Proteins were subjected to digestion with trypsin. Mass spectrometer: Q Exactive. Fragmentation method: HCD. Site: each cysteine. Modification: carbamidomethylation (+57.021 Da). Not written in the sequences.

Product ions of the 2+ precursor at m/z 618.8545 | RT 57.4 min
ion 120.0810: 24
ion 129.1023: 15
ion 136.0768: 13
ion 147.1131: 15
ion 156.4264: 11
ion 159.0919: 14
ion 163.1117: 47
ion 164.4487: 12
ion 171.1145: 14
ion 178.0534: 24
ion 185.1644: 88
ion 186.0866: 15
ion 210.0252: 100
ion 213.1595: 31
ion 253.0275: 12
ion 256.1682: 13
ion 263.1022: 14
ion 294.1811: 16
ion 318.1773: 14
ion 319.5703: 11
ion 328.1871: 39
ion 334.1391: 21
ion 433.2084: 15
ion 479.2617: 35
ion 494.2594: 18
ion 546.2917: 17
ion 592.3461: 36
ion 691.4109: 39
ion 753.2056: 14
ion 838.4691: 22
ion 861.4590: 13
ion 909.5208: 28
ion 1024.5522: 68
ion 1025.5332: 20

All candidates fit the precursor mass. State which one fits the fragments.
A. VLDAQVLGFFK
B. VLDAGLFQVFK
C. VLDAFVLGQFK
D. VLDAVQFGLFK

C

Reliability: confident, 99%
Assignments: {"immonium F": 120.0810, "y1-H2O": 129.1023, "y1": 147.1131, "int(LG)": 171.1145, "a2": 185.1644, "int(GQ)": 186.0866, "b2": 213.1595, "y2": 294.1811, "b3": 328.1871, "int(DAF)": 334.1391, "int(DAFV)": 433.2084, "y4": 479.2617, "b5": 546.2917, "y5": 592.3461, "y6": 691.4109, "y8": 909.5208, "y9": 1024.5522}